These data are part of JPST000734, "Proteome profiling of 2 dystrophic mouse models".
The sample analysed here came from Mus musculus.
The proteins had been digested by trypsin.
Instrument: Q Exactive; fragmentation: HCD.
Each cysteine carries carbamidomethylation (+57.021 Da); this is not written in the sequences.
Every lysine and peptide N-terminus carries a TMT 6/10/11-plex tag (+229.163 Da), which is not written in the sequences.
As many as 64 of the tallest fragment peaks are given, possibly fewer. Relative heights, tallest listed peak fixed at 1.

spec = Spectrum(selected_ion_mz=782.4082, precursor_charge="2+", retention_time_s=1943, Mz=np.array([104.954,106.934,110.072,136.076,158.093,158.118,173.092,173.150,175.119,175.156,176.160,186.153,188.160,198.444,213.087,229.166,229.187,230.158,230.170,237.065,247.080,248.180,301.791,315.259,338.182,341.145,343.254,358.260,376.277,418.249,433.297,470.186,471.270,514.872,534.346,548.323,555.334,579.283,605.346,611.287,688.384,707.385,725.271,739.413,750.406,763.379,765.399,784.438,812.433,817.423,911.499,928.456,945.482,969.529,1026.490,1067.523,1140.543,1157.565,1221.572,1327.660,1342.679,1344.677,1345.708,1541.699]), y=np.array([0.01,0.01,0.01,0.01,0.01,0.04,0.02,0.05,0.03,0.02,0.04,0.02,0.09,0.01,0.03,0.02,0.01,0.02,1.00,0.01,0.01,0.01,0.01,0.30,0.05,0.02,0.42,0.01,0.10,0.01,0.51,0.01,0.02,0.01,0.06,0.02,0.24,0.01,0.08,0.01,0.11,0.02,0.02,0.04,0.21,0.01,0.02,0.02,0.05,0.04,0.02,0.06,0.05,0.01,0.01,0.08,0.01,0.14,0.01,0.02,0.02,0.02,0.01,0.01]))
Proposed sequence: LPDQEM[Oxidation]GDGK
Probability correct: 99%
PTMs: oxidation on M6; Monoisotopic mass: 1562.8016 Da; Precursor error: +0.2 ppm; Intensity explained: 77%; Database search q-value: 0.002; Source protein: Brefeldin A-inhibited guanine nucleotide-exchange protein 2 (Arfgef2, A2A5R2); Residues: 603-612; Measured neutral mass: 1562.802 Da; Residues the ladder does not order: P2-D3, Q4-E5
Fragment ions: 230.170 [intact tag] | 315.259 [a1] | 341.145 [internal-PDQ] | 343.254 [b1] | 376.277 [y1] | 433.297 [y2] | 470.186 [internal-PDQE] | 548.323 [y3] | 555.334 [b3] | 579.283 [y9-CH4SO 2+] | 605.346 [y4] | 611.287 [y9 2+] | 688.384 [y5-CH4SO] | 750.406 [prec-CH4SO 2+] | 784.438 [a5] | 812.433 [b5] | 817.423 [y6-CH4SO] | 945.482 [y7-CH4SO] | 1067.523 [b8-CH4SO] | 1157.565 [y9-CH4SO] | 1221.572 [y9]